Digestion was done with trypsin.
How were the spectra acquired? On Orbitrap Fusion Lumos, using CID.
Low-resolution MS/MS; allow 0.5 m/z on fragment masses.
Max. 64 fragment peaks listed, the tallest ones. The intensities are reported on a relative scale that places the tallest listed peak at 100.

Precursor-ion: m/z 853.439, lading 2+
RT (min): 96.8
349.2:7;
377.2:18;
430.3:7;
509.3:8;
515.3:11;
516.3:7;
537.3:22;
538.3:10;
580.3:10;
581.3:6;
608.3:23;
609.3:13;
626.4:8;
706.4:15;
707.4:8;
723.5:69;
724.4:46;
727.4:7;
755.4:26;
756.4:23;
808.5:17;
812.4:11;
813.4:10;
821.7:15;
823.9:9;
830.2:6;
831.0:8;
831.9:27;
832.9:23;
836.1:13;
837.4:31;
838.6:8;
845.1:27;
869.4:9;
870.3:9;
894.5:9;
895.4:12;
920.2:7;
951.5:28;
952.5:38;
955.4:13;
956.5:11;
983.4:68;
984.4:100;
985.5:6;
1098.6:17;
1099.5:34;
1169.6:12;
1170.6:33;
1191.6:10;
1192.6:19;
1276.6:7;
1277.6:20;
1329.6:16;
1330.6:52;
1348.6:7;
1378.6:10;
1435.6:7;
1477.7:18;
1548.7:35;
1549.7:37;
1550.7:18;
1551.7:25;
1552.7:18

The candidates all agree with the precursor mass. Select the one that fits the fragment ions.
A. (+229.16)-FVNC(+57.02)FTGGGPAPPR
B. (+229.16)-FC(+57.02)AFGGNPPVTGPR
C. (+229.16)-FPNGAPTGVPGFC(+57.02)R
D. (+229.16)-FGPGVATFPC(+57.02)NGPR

Option B, (+229.16)-FC(+57.02)AFGGNPPVTGPR. Tally of matched b and y ions: 5 for A, 17 for B, 3 for C and 2 for D.

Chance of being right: 99%
Labelled peaks:
- a1, 349.2
- b1, 377.2
- y4, 430.3
- a2, 509.3
- b2, 537.3
- b2 iso1, 538.3
- a3, 580.3
- b3, 608.3
- y6, 626.4
- y7-NH3, 706.4
- y7-NH3 iso1, 707.4
- y7, 723.5
- a4, 727.4
- b4, 755.4
- b5, 812.4
- y8, 837.4
- y8 iso1, 838.6
- b6, 869.4
- y9, 894.5
- y10, 951.5
- b7, 983.4
- y11, 1098.6
- y12, 1169.6
- b10, 1276.6
- y13, 1329.6